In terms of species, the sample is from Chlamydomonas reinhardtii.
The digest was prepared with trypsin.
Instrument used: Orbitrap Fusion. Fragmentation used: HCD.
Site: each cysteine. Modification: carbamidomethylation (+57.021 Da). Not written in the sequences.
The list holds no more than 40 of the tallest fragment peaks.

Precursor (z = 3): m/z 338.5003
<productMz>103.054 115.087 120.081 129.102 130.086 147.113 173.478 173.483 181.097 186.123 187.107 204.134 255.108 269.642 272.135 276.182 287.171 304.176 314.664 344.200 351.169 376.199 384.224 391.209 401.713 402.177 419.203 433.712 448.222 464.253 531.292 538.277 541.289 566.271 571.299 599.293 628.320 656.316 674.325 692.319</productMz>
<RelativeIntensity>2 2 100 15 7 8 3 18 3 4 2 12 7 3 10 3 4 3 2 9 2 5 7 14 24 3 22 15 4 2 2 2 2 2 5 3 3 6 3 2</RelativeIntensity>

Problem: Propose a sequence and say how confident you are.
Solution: FDRFPM[Oxidation]GK
Estimated confidence: 99%

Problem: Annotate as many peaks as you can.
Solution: immonium F 120.081, y1-18 129.102, y1-17 130.086, y1 147.113, y2-18 186.123, y2-17 187.107, y2 204.134, DR internal 272.135, RF-28 internal 276.182, y3-64 287.171, RF internal 304.176, y6-64(2+) 344.200, y3 351.169, y6(2+) 376.199, y4-64 384.224, a3 391.209, y7-64(2+) 401.713, b3-17 402.177, b3 419.203, y7(2+) 433.712, y4 448.222, y5-64 531.292, a4 538.277, b4 566.271

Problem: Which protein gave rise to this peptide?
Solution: Acetohydroxy-acid reductoisomerase (CHLRE_10g434750v5, A8IAT4), residues 378 to 385.

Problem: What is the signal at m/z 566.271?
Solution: m/z 566.271 is due to b4, that is, the first 4 residues (FDRF), charge 1+.